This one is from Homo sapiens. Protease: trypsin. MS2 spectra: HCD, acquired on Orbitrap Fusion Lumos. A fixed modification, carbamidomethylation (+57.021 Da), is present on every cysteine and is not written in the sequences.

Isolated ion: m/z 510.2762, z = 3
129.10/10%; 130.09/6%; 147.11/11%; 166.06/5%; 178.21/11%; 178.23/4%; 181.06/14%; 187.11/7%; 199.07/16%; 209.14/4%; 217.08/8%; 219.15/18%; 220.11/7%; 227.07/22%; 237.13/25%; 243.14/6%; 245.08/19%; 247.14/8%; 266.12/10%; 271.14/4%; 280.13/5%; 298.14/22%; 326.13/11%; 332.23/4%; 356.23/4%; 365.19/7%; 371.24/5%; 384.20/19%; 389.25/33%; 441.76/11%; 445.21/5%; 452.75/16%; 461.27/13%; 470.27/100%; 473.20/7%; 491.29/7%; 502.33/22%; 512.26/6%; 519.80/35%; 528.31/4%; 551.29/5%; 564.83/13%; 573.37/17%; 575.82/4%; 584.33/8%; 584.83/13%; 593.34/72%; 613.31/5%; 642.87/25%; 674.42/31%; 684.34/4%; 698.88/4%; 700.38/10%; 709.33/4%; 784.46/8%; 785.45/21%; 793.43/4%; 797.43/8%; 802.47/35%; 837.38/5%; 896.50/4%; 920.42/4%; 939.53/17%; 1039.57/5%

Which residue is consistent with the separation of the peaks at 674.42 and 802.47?
The gap is 128.05, which matches glutamine (Q), residue mass 128.06.

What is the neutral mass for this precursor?
1527.807 Da, i.e. (m/z − 1.00728) × 3.

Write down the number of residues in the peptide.
It has 12 residues.

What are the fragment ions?
y1+ +K at 147.11 | y2+ +K(+114.04) at 389.25 | y3+ +I at 502.33 | y4+ +A at 573.37 | y5+ +T at 674.42 | y6+ +Q at 802.47 | y7+ +H at 939.53 | y7++ at 470.27 | y8++ +V at 519.80 | y9++ +F at 593.34 | y10++ +V at 642.87 | y11++ +D at 700.38 | b2+ +ED at 245.08 | y1-H2O+ at 129.10 | y1-NH3+ at 130.09 | y2-H2O+ at 371.24 | y6-H2O+ at 784.46 | y6-NH3+ at 785.45 | y7-H2O++ at 461.27 | y9-H2O++ at 584.33 | y9-NH3++ at 584.83 | b2-H2O+ at 227.07 | b3-H2O+ at 326.13 | b4-H2O+ at 473.20 | b6-H2O+ at 709.33 | b7-H2O+ at 837.38 | a2+ at 217.08 | internal VH-CO at 209.14 | internal VF-CO at 219.15 | internal VH at 237.13 | internal VF at 247.14 | internal HQ at 266.12 | internal IK(+114.04) at 356.23 | internal VHQ at 365.19 | internal FVH at 384.20 | internal FVHQ at 512.26 | internal TAIK(+114.04) at 528.31

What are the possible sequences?
EDVFVHQTAIK(+114.04)K
How sure: 98%

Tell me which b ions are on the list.
b2.